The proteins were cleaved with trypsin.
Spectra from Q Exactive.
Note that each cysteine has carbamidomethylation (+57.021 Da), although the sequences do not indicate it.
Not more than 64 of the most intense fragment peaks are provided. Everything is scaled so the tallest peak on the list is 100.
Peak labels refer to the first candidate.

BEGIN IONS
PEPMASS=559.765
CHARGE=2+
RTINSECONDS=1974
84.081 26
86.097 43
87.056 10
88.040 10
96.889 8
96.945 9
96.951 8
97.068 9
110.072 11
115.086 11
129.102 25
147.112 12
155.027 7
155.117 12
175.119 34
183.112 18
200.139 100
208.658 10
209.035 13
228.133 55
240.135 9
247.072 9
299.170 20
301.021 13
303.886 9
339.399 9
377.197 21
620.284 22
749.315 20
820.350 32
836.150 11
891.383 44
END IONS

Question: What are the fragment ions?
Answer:
175.12 y1
377.20 y3
620.28 y6
749.32 y7
820.35 y8
891.38 y9
228.13 b2
299.17 b3
87.06 a1
200.14 a2
247.07 internal DM
86.10 Imm-L/I
88.04 Imm-D

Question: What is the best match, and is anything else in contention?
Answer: NLAAEGADMAR
Certainty: 99%

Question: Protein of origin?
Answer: UDP-N-acetylglucosamine 2-epimerase-like protein (NITMOv2_3399, A0A0K2GFR0), residues 154 to 164.

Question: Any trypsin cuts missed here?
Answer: Missed sites: 0.

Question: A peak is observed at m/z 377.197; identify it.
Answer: m/z 377.197 is due to y3, that is, the last 3 residues (MAR), charge 1+.

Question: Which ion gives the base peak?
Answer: Peak m/z 200.139 -> a2: the first 2 residues (NL), charge 1+, minus CO.